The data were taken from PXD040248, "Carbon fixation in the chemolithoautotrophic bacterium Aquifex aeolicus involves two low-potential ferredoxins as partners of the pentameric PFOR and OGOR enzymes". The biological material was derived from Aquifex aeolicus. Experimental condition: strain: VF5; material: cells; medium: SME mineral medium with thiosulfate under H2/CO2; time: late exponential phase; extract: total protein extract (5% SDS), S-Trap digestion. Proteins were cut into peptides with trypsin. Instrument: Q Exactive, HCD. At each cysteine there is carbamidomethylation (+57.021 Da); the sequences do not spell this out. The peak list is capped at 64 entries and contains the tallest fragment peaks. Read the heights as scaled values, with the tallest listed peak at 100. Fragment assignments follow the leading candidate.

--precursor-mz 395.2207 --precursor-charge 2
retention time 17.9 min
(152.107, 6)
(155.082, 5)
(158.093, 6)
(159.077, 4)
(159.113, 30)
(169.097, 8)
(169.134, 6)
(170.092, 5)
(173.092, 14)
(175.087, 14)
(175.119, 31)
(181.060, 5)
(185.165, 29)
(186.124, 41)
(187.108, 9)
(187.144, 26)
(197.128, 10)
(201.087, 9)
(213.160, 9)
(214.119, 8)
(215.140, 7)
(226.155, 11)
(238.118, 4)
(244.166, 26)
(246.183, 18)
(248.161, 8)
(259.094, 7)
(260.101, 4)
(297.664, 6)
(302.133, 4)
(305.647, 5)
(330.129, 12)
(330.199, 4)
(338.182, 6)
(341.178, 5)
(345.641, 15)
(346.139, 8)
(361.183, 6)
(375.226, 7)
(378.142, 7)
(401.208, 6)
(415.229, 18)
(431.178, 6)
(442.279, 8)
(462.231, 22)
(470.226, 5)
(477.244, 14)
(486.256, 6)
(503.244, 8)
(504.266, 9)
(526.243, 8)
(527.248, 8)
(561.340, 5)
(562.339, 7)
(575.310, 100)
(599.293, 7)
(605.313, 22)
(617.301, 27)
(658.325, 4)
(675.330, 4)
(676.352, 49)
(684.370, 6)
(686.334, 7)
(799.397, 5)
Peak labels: a2 187.144 | b2-H2O 197.128 | b2 215.140 | y2 246.183 | internal TAE 302.133 | internal AEE 330.129 | y3 375.226 | internal TAEE 431.178 | y4-H2O 486.256 | y4 504.266 | y5 575.310 | y6 676.352
Best candidate: LTAEEVK - high, 99%
Chemical formula: C34H60N8O13
Error: -1.4 ppm
Cleavages seen: 5 of 6
Protein's organism: Aquifex aeolicus
Precursor neutral mass: 788.427 Da
Order taken from the database: V6-K7